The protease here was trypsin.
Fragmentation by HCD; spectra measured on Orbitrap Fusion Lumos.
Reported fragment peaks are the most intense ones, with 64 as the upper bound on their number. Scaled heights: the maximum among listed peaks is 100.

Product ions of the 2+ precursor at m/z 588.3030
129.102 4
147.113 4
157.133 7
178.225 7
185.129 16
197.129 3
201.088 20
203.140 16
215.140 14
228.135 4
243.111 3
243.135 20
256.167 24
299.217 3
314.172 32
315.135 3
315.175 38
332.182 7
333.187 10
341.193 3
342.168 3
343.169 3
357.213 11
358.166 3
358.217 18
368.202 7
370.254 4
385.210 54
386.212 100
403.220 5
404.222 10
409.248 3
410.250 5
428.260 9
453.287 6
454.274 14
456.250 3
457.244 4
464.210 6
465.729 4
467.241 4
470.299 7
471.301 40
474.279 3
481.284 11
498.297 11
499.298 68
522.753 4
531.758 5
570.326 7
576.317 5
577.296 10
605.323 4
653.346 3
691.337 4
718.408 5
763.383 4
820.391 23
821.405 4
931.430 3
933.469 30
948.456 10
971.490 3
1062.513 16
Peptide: IELEDWKDK, probability 99%
Modified residues: none
Elemental formula: C53H82N12O18
Theoretical neutral mass: 1174.5870 Da
Precursor error: +3.8 ppm
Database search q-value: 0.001
Measured neutral mass: 1174.591 Da
Explained peaks:
933.469 y7+
820.391 y6+
243.135 b2+
1062.513 y8+
215.140 a2+
531.758 y8++
576.317 y4+
467.241 y7++
691.337 y5+
147.113 y1+
129.102 y1-H2O+
522.753 y8-H2O++